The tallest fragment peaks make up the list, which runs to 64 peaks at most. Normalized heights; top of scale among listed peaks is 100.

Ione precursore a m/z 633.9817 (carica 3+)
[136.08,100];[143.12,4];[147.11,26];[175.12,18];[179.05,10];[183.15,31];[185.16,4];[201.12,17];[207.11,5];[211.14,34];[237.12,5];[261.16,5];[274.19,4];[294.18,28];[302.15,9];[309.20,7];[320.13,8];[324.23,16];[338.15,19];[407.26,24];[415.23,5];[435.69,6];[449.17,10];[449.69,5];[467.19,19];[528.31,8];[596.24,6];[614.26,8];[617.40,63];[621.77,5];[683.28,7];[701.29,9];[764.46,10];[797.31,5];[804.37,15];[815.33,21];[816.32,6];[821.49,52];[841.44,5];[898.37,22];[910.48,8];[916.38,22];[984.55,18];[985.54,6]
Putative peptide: EAHEFSNTYGFPIIFK
Match confidence: very high, 99%
Alternative assignments: none close
PTMs: none | Chemical formula: C91H126N20O25 | Calculated mass: 1898.9203 Da | Error: +1.6 ppm | Explained intensity: 82% | Cleavages seen: 12 of 15 | Species: Mus musculus
Assignments: imm(Y) 136.08, y1 147.11, internal-PI-CO 183.15, internal-PI 211.14, internal-IF 261.16, y2 294.18, internal-GFP 302.15, y5^2 309.20, b3-H2O 320.13, internal-PII 324.23, b3 338.15, y3 407.26, internal-GFPI 415.23, b4-H2O 449.17, b8-H2O^2 449.69, b4 467.19, b5-H2O 596.24, b5 614.26, y5 617.40, b6-H2O 683.28, b6 701.29, y6 764.46, b7-H2O 797.31, b7 815.33, y7 821.49, b8-H2O 898.37, b8 916.38, y8 984.55

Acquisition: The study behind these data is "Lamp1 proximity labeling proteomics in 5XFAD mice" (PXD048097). Source species: Mus musculus. Cleavage enzyme: trypsin. The measurements used Q Exactive as the mass spectrometer and HCD for fragmentation.